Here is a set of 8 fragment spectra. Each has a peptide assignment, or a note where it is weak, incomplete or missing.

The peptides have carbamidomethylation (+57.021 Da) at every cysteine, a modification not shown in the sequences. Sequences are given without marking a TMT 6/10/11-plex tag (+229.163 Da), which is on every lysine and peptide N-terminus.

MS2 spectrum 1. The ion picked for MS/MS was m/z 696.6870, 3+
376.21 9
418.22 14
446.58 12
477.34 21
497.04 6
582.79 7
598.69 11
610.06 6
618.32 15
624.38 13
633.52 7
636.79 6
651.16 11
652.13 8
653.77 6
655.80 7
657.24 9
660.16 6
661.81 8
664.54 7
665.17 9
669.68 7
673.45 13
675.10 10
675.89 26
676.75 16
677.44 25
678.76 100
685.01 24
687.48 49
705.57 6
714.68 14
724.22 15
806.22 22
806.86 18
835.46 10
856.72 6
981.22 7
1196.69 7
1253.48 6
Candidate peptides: unassigned

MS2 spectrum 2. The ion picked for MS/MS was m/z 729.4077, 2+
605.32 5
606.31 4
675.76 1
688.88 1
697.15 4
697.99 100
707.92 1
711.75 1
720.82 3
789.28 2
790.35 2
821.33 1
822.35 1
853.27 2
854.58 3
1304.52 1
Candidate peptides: no confident match

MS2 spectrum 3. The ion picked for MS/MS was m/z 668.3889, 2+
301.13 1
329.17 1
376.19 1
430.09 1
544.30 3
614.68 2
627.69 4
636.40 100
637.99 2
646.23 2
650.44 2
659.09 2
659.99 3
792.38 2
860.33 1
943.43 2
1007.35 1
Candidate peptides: none found

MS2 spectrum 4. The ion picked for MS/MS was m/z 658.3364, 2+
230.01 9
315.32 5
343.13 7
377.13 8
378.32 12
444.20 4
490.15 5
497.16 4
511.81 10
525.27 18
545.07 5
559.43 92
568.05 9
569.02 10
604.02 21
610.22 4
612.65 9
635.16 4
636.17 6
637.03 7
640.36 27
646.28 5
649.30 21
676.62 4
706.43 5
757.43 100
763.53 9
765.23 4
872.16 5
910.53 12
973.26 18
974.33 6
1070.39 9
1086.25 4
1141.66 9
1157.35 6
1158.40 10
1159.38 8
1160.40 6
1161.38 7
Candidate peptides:
* ITDFGFCAR 0.99
Molecular formula: C56[13C]4H91N14[15N]O16S; Species: Saccharomyces cerevisiae
Interpreted peaks: 757.43 y6+, 559.43 b3+, 649.30 parent-H2O++, 910.53 b6+, 763.53 b5+, 1141.66 b8+, 706.43 b4+, 315.32 a1+, 610.22 y5+

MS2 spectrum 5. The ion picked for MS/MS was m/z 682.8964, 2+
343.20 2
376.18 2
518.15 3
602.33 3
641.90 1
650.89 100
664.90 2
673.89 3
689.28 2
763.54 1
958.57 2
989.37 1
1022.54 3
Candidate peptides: no peptide assigned

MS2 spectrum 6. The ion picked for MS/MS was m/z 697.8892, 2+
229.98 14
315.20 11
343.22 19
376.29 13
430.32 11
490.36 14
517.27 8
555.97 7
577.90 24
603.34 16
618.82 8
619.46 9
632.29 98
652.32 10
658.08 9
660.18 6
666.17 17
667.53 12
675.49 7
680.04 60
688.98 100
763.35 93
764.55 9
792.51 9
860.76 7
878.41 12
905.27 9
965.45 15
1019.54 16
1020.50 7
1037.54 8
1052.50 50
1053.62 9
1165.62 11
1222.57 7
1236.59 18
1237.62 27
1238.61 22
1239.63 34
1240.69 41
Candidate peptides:
* LSSDCLNK 0.99
Molecular formula: C53[13C]8H105N13[15N]2O19S; Species: Saccharomyces cerevisiae
Interpreted peaks: 688.98 parent-H2O++, 632.29 b4+, 763.35 y4+, 1052.50 y7+, 343.22 b1+, 1019.54 b7+, 603.34 y3+, 965.45 y6+, 490.36 y2+, 376.29 y1+, 878.41 y5+, 315.20 a1+, 430.32 b2+, 1053.62 y7+ iso1, 517.27 b3+, 1020.50 b7+ iso1

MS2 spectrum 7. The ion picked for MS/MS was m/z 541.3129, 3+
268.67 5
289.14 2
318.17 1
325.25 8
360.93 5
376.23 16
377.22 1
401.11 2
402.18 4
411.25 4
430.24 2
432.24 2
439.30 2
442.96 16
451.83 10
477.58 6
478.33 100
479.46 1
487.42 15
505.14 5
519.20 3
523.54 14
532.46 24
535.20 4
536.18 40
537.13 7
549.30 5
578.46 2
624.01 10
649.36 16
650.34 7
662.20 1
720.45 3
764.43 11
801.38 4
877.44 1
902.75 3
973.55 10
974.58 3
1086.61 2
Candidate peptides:
* TIEEVTALCK 0.99
Molecular formula: C65[13C]8H126N14[15N]2O22S; Species: Saccharomyces cerevisiae
Interpreted peaks: 478.33 b7-H2O++, 536.18 y2+, 376.23 y1+, 649.36 y3+, 442.96 b6-H2O++, 487.42 b7++, 973.55 b7+, 624.01 b9++, 451.83 b6++ or y6-H2O++, 325.25 y3++, 650.34 y3+ iso1, 537.13 y2+ iso1, 268.67 y2++, 360.93 y4++, 402.18 y5-H2O++, 411.25 y5++, 801.38 b5+, 519.20 y2-NH3+, 974.58 b7+ iso1, 720.45 y4+, 1086.61 b8+, 377.22 y1+ iso1

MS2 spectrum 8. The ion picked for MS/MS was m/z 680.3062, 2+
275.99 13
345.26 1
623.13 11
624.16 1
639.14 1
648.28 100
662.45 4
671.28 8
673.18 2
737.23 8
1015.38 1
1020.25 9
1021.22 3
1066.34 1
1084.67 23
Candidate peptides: unidentified

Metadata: Derived from Saccharomyces cerevisiae. Reduction (TCEP), alkylation (iodoacetamide), chloroform-methanol cleanup, trypsin digestion, Sep-Pak desalting, TMT 2-plex labelling, basic-pH C18 fractionation into super-fractions, nano-LC C18 on Orbitrap Fusion/Lumos with CID MS2 ion trap and SPS-HCD MS3 (multinotch). Fragment m/z values are accurate only to about 0.5.